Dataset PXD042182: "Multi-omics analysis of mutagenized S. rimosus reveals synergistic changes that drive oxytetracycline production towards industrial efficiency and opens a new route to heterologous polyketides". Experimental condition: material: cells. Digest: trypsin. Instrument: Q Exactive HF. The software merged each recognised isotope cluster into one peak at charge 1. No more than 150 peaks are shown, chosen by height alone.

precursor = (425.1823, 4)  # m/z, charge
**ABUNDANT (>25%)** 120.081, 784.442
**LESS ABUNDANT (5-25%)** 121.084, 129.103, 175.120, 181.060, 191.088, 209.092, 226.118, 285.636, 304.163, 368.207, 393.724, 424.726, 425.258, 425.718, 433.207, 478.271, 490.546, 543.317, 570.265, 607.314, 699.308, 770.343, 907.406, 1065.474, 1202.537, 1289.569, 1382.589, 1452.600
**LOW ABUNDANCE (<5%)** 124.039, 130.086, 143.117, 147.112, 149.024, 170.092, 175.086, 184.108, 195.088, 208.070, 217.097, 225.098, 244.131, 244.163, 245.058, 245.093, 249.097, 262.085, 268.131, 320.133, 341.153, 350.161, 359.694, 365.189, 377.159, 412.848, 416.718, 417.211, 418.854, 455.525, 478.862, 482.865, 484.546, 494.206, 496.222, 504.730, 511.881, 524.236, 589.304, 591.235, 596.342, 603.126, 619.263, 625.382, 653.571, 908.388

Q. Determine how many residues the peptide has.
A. 14 amino acid residues.

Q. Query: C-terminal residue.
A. R = arginine.

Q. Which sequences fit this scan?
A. FNM(ox)SHGTHAEHEER
Chance of being right: 0.99
Competing matches: none

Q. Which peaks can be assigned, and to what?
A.
120.081  immonium F
121.084  immonium F iso1
175.120  y1
195.088  internal HG
225.098  internal SH
245.093  b2-NH3
262.085  internal NM(ox)
285.636  y4++
304.163  y2
341.153  y5-H2O++
350.161  y5++
433.207  y3
496.222  y8-NH3++
504.730  y8++
524.236  y9-H2O++
570.265  y4
699.308  y5
770.343  y6
907.406  y7
1065.474  y9
1202.537  y10
1289.569  y11

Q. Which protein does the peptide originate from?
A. Pyruvate kinase (pyk1, A0ABY3YYB1), residues 33 to 46.

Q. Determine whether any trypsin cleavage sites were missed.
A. No.

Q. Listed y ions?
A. y1, y2, y3, y4, y5, y6, y7, y8, y9, y10 and y11.

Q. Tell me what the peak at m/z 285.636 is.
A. Ion: y4++. m/z: 285.636. Corresponds to the last 4 residues (HEER), charge 2+.